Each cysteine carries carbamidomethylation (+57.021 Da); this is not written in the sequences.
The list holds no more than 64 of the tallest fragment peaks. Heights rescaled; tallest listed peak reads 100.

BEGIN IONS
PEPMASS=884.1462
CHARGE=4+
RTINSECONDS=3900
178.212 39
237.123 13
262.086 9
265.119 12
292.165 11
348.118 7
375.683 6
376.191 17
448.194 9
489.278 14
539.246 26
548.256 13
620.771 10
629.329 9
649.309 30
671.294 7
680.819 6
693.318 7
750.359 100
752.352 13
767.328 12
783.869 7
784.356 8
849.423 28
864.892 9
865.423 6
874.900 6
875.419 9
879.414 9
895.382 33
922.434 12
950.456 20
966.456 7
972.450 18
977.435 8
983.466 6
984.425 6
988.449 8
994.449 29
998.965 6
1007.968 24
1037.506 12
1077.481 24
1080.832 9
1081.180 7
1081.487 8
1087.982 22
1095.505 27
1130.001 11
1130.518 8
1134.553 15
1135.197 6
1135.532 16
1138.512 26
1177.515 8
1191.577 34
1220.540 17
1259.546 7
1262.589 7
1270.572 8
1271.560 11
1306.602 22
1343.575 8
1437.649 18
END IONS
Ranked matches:
- DSYKSGEQVTYTCATNYKMDGPSTVTCINSR, high
Formula: C146H229N41O55S3; Precursor mass error: +0.3 ppm; Explained intensity: 69%; Residues the ladder does not order: D1-E7, T15-K18, S23-T24, N29-R31
Fragment ions:
* 237.123 = int TY-CO
* 262.086 = int TC
* 265.119 = int TY
* 292.165 = int YK
* 348.118 = b3-H2O
* 375.683 = y6++
* 376.191 = y3
* 448.194 = b8++
* 489.278 = y4
* 539.246 = b10-H2O++
* 548.256 = b10++
* 620.771 = b11-H2O++
* 649.309 = y5
* 671.294 = b12-H2O++
* 750.359 = y6
* 767.328 = b7
* 849.423 = y7
* 895.382 = b8
* 966.456 = a9
* 972.450 = y17++
* 977.435 = b9-NH3
* 994.449 = b9
* 998.965 = y18-H2O++
* 1007.968 = y18++
* 1037.506 = y9
* 1077.481 = b10-H2O
* 1087.982 = y19++
* 1095.505 = b10
* 1130.001 = y20-NH3++
* 1134.553 = y10
* 1138.512 = y20++
* 1191.577 = y11
* 1270.572 = y22++
* 1306.602 = y12
* 1437.649 = y13

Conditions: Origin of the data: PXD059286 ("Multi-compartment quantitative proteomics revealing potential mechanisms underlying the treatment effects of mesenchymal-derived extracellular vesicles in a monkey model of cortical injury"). Source organism: Macaca mulatta. Recorded for this sample: material: depleted plasma; health: cortical injury of primary motor cortex; time: 14 days after injury (before second infusion). The proteins had been digested by trypsin. Instrument: Orbitrap Fusion Lumos, HCD.